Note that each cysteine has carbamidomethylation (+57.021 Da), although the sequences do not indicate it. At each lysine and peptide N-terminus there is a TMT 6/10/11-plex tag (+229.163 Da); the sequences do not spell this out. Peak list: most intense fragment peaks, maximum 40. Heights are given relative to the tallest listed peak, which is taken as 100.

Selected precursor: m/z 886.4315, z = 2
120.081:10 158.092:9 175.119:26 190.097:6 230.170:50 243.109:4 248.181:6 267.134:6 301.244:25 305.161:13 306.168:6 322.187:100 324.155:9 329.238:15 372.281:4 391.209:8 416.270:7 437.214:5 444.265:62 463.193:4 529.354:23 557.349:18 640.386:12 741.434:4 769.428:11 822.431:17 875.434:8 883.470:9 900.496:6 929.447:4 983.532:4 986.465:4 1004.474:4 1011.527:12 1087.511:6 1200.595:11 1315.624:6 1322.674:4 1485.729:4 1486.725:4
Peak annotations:
120.08	F immonium
158.09	y1-NH3
175.12	y1
230.17	whole tag
243.11	internal NQ
301.24	a1
305.16	y2-NH3
322.19	y2
329.24	b1
416.27	a2
437.21	y3
444.27	b2
529.35	a3
557.35	b3
640.39	b4-CH4SO
769.43	b5-CH4SO
875.43	y7-CH4SO
883.47	b6-CH4SO
1004.47	y8-CH4SO
1011.53	b7-CH4SO
Putative peptide: VDIM[Oxidation]ENQIM[Oxidation]DFR
Confidence in the match: secure
Other contenders: none
Explained intensity: 77%
Bonds covered: 6 of 11
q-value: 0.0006

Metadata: The sample was taken from Rattus norvegicus. Conditions of this sample: material: whole brain. The enzyme used for digestion was trypsin. Mass spectrometer Orbitrap Fusion, fragmentation HCD.